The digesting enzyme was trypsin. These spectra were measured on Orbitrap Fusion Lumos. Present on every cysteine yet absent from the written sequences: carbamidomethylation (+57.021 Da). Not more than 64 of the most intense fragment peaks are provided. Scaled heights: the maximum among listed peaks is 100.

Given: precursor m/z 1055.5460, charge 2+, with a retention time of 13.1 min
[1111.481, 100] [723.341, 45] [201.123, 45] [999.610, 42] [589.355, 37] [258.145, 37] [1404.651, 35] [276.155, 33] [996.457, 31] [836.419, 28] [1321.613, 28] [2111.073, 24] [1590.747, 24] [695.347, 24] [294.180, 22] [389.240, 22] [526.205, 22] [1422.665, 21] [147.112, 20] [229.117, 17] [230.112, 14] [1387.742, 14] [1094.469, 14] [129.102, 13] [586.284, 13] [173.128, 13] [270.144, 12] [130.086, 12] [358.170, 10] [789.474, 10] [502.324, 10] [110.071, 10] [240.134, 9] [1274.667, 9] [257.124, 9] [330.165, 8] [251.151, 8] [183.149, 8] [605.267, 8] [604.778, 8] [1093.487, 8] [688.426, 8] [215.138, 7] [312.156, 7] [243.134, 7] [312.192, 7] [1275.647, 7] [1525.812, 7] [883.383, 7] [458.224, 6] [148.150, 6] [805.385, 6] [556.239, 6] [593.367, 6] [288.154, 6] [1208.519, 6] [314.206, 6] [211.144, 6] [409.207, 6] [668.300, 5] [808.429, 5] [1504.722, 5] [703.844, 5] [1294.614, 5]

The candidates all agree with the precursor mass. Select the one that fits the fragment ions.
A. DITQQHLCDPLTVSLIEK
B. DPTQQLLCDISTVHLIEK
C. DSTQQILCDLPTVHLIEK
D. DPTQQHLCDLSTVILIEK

A, peptide DITQQHLCDPLTVSLIEK. b and y ion matches: 23 for A, 4 for B, 4 for C and 6 for D.

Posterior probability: 0.99
Annotation: y1 = 147.112 | y2 = 276.155 | y3 = 389.240 | y4 = 502.324 | y5 = 589.355 | y6 = 688.426 | y7 = 789.474 | y9 = 999.610 | y11 = 1274.667 | y12 = 1387.742 | b2 = 229.117 | b3 = 330.165 | b4 = 458.224 | b5 = 586.284 | b6 = 723.341 | b7 = 836.419 | b8 = 996.457 | b9 = 1111.481 | b9++ = 556.239 | b10 = 1208.519 | b10++ = 604.778 | b11 = 1321.613 | b12 = 1422.665 | y1-H2O = 129.102 | y1-NH3 = 130.086 | y2-H2O = 258.145 | b3-H2O = 312.156 | b9-H2O = 1093.487 | b9-NH3 = 1094.469 | b12-H2O = 1404.651 | b13-NH3 = 1504.722 | b14-H2O = 1590.747 | a2 = 201.123 | a6 = 695.347 | a7 = 808.429 | int PL-CO = 183.149 | int PL = 211.144 | int IT = 215.138 | int TQ = 230.112 | int IE = 243.134 | int HL = 251.151 | int QQ = 257.124 | int TVS-H2O = 270.144 | int TVS = 288.154 | int PLT-H2O = 294.180 | int PLT = 312.192 | int LTV = 314.206 | int TQQ = 358.170 | int HLCD = 526.205 | immonium H = 110.071